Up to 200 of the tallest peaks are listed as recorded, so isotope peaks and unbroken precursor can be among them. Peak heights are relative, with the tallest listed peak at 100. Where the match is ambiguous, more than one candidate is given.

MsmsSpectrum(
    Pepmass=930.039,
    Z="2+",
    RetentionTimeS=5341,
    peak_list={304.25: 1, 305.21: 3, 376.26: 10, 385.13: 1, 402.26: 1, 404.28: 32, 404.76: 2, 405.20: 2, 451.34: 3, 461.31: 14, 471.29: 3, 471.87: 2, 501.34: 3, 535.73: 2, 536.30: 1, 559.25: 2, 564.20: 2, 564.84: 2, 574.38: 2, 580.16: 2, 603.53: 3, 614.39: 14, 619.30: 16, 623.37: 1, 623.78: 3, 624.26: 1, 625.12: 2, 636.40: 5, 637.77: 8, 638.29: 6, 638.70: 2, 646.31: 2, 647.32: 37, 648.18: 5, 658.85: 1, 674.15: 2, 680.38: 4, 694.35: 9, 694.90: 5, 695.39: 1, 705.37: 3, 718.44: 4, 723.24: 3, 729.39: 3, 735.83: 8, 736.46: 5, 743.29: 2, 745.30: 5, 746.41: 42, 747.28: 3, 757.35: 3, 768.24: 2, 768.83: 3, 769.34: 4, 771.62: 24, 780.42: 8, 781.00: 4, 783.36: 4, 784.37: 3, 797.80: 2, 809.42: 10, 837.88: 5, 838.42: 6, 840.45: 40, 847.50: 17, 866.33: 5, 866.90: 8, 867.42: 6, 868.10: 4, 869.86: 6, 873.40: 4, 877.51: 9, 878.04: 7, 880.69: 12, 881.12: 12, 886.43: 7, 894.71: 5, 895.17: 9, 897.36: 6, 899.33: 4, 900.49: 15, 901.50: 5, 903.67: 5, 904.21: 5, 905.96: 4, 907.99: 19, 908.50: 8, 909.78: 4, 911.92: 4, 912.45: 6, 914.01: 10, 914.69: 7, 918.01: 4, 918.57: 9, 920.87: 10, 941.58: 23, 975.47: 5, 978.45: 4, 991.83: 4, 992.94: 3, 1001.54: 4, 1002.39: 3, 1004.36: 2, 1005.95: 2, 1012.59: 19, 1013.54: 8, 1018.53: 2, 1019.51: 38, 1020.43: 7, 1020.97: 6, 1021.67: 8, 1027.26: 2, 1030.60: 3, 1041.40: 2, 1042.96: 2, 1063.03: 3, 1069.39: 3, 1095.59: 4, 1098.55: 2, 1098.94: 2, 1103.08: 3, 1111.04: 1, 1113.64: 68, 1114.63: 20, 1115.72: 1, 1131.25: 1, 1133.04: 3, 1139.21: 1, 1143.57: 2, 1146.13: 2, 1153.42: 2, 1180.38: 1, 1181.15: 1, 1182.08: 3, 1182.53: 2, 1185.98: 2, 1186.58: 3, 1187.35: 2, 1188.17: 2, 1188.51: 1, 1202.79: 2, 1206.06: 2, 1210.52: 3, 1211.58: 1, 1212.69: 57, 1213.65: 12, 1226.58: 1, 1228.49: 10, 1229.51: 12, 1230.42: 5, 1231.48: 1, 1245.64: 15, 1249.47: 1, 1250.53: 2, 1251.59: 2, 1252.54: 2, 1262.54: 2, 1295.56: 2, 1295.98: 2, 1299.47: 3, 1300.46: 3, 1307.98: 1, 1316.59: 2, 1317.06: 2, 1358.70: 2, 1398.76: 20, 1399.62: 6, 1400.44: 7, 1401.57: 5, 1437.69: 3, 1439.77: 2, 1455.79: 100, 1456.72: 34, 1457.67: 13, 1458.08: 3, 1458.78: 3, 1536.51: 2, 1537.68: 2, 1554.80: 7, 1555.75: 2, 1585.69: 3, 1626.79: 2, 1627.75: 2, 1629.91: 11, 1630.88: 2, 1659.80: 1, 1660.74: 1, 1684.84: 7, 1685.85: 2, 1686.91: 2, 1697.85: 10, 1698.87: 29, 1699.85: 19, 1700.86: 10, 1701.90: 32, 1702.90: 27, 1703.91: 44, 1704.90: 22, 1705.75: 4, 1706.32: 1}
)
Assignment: [TMTpro]-VGWVTATPELVGAVR
Assignment confidence: confident, 99%
Not ruled out: none
Modifications: a TMTpro tag on the N-terminus
Calculated mass: 1858.0637 Da
Matched intensity: 47%
Organism: Streptomyces formicae
Measured neutral mass: 1858.063 Da
Residues whose order the peaks leave open: P8-E9, V11-R15
What each peak is: 376.26 [a1], 404.28 [b1], 461.31 [b2], 501.34 [y5], 614.39 [y6], 619.30 [a3], 647.32 [b3], 648.18 [b3 isotope], 718.44 [a4], 746.41 [b4], 747.28 [b4 isotope], 840.45 [y8], 847.50 [b5], 900.49 [b6-H2O], 901.50 [b6-H2O isotope], 918.57 [b6], 920.87 [precursor-H2O^2+], 941.58 [y9], 1001.54 [b7-H2O], 1002.39 [b7-H2O isotope], 1012.59 [y10], 1013.54 [y10 isotope], 1019.51 [b7], 1020.43 [b7 isotope], 1095.59 [y11-H2O], 1098.55 [b8-H2O], 1113.64 [y11], 1114.63 [y11 isotope], 1212.69 [y12], 1213.65 [y12 isotope], 1245.64 [b9], 1358.70 [b10], 1398.76 [y13], 1399.62 [y13 isotope], 1455.79 [y14], 1456.72 [y14 isotope]

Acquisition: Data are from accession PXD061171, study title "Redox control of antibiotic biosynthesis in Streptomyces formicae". Sample species: Streptomyces formicae. Experimental condition: material: whole-cell biomass; medium: SFM agar; time: 5 days growth. Digest: trypsin. For these measurements the instrument was Orbitrap Eclipse and fragmentation was done by CID. Fragment tolerance: 0.5 m/z.